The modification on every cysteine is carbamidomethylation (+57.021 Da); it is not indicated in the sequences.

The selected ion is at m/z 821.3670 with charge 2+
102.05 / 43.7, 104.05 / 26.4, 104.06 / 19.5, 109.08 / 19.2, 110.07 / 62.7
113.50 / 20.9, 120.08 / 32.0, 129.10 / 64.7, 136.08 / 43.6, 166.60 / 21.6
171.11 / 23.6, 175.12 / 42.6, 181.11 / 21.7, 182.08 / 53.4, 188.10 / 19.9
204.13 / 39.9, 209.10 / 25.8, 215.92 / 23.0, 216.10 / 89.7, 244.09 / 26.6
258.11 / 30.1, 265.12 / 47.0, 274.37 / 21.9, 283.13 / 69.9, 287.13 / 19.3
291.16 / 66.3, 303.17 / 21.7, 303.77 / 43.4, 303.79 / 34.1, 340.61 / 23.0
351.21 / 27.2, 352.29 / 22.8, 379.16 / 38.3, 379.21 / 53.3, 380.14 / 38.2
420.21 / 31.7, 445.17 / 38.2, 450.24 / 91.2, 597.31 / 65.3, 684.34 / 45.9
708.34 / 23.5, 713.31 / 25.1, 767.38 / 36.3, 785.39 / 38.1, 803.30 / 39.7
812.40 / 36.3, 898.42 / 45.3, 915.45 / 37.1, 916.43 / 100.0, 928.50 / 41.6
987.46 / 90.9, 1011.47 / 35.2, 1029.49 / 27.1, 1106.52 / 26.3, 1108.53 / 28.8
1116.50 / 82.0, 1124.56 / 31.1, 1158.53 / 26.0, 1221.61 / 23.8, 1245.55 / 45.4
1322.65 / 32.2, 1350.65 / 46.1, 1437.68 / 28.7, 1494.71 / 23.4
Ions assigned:
182.08 y1 +Y
283.13 y2 +T
171.11 b2 +AV
379.21 b4 +AH
450.24 b5 +A
597.31 b6 +F
684.34 b7 +S
785.39 b8 +T
916.43 b9 +M
987.46 b10 +A
1116.50 b11 +E
1245.55 b12 +E
265.12 y2-18
379.16 y3-18
380.14 y3-17
767.38 b8-18
898.42 b9-18
351.21 a4
181.11 int AH-28
188.10 int NT-28
209.10 int AH
216.10 int NT
244.09 int EN
102.05 immonium E
104.05 immonium M
110.07 immonium H
120.08 immonium F
136.08 immonium Y
Suggested sequence: AVAHAFSTMAEENTY
Est. probability: 90%
Molecular formula: C71H104N18O25S
Precursor mass error: +3.3 ppm
Cleavages seen: 12 of 14
Protein match: Failed axon connections homolog (LOC116292858, A0A6P8HM51)
Location: 151-165
Measured neutral mass: 1640.719 Da

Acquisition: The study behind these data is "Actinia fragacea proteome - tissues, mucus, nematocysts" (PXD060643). Organism: Actinia fragacea. The protein sample was treated with trypsin for digestion. Run on Q Exactive HF, fragmented with HCD.